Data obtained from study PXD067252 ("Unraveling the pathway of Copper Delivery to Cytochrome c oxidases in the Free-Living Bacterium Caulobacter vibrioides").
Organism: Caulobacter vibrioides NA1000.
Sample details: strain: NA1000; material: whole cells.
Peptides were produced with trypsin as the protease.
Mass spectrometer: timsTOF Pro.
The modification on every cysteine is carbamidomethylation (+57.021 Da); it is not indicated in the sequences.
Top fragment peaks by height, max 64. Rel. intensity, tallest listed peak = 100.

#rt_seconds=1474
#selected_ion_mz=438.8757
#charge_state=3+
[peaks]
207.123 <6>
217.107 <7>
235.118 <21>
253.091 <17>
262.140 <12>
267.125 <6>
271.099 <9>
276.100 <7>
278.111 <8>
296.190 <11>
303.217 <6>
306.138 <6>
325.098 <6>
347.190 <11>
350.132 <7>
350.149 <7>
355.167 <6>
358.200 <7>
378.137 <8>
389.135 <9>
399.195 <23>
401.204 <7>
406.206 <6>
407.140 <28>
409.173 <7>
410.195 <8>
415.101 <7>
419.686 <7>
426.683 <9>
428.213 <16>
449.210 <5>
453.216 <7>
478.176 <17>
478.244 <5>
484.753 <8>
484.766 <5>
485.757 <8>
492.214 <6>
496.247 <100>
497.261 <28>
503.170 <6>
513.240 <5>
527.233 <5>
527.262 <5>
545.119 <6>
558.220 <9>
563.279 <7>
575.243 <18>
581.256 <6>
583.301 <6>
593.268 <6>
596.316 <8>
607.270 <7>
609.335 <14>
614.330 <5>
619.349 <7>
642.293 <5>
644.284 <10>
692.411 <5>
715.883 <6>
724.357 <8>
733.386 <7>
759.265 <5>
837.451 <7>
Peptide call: M[Oxidation]MQALDIPHDK
Certainty: likely, 65%
Competing matches: MM[Oxidation]QALDIPHDK, unlikely, 30%
Too few site-determining ions to place the modification firmly.
From protein: 3-ketoacyl-CoA thiolase (CCNA_00075, A0A0H3C565) | Location: 335-345
Marked peaks for the leading candidate: 262.140: y2+ | 399.195: y3+ | 496.247: y4+ | 609.335: y5+ | 724.357: y6+ | 837.451: y7+ | 407.140: b3+ | 478.176: b4+ | 478.244: y4-H2O+ | 389.135: b3-H2O+ | 527.262: b5-CH4SO+ | 428.213: internal QALD